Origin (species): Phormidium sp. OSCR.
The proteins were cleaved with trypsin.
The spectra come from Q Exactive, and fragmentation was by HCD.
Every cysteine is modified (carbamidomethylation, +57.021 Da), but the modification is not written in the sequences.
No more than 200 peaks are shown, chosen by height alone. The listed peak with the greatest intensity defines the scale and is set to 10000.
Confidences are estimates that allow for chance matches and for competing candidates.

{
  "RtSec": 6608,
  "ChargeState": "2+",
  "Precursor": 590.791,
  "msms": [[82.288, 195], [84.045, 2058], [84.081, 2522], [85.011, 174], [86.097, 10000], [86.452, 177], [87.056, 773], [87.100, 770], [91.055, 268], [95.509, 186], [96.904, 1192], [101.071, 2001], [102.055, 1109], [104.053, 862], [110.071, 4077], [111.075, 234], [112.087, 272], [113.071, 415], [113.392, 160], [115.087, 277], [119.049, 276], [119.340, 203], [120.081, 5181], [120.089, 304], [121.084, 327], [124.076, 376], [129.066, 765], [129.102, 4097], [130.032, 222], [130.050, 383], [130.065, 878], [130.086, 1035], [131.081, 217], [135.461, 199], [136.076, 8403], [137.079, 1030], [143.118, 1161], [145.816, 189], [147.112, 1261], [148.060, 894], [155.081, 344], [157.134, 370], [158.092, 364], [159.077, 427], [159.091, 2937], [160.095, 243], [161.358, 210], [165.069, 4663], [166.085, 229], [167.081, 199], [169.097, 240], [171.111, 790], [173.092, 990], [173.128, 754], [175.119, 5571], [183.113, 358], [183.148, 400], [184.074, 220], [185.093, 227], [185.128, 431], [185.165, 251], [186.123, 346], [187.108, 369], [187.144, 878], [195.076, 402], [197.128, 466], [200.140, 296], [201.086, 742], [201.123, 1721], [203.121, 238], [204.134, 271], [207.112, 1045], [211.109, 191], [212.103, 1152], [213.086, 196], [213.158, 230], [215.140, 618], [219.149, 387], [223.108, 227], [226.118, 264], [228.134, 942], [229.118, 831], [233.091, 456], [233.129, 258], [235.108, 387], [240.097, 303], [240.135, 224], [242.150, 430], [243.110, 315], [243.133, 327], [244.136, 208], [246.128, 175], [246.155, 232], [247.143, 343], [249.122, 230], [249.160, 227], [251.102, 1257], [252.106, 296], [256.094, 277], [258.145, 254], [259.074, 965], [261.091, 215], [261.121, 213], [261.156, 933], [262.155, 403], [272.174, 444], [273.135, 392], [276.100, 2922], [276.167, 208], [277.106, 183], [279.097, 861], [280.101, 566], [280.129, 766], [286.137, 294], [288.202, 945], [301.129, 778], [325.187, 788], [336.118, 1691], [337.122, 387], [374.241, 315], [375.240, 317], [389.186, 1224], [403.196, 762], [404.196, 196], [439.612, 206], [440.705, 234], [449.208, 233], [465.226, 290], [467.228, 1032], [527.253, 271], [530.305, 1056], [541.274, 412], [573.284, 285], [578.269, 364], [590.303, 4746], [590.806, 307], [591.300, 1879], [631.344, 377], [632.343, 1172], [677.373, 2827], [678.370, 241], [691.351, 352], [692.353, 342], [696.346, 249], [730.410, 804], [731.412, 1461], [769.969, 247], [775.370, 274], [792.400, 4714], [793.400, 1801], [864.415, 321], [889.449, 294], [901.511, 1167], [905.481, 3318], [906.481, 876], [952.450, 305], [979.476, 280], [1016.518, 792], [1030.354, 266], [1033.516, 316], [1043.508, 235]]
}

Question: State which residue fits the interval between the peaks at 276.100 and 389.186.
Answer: A gap of 113.086 fits leucine or isoleucine (L/I), residue mass 113.084.

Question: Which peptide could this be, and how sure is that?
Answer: M(+15.99)QLDFNQLR [0.99]

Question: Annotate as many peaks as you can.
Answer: 84.045 [Q-NH3 immonium], 86.097 [L/I immonium], 87.056 [N immonium], 87.100 [L/I immonium 13C], 101.071 [Q immonium], 104.053 [M immonium], 112.087 [R-NH3 immonium], 120.081 [F immonium], 121.084 [F immonium 13C], 158.092 [y1-NH3+], 175.119 [y1+], 212.103 [b2-CH4SO+], 259.074 [b2-NH3+], 276.100 [b2+], 277.106 [b2+ 13C], 288.202 [y2+], 325.187 [b3-CH4SO+], 389.186 [b3+], 530.305 [y4+], 677.373 [y5+], 678.370 [y5+ 13C], 775.370 [y6-NH3+], 792.400 [y6+], 793.400 [y6+ 13C], 905.481 [y7+], 906.481 [y7+ 13C], 1016.518 [y8-NH3+]

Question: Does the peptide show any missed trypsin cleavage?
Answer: None were missed.

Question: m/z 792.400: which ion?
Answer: mz=792.400; ion=y6+; description=the last 6 residues (DFNQLR), charge 1+

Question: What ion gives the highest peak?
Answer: The peak at m/z 86.097 is assigned to L/I immonium, which represents the immonium ion of leucine or isoleucine.